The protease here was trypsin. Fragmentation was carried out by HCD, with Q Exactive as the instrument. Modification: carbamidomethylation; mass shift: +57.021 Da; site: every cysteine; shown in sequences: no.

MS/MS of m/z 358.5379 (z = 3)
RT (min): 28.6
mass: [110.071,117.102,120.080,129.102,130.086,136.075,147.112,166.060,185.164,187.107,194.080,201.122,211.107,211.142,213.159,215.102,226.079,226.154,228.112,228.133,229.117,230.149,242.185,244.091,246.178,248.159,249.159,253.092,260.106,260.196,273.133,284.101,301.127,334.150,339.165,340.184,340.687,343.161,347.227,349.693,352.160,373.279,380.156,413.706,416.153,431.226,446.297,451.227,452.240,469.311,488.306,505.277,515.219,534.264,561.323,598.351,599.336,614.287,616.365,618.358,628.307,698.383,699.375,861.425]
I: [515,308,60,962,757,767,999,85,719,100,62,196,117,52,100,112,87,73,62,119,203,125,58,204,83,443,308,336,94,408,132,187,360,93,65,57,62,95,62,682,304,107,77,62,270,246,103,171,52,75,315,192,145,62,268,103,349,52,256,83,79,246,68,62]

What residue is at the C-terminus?
Lysine (K)

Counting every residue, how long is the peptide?
It has 9 residues.

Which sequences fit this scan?
VIYHDVVTK
P(correct): 99%
Lower-ranked matches: -

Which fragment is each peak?
110.071 H immonium | 129.102 y1-H2O | 130.086 y1-NH3 | 136.075 Y immonium | 147.112 y1 | 185.164 a2 | 187.107 int(DV-CO) | 201.122 int(VT) | 213.159 b2 | 215.102 int(DV) | 230.149 y2-H2O | 248.159 y2 | 253.092 int(HD) | 273.133 int(YH-CO) | 301.127 int(YH) | 340.687 y6-H2O(2+) | 347.227 y3 | 349.693 y6(2+) | 352.160 int(HDV) | 416.153 int(YHD) | 431.226 y7(2+) | 446.297 y4 | 451.227 int(HDVV) | 515.219 int(YHDV) | 561.323 y5 | 628.307 b5 | 698.383 y6

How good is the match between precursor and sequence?
Computed m/z 358.5378, giving +0.2 ppm error.

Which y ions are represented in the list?
y1, y2, y3, y4, y5, y6 and y7.

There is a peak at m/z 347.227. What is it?
m/z 347.227 is due to y3, that is, the last 3 residues (VTK), charge 1+.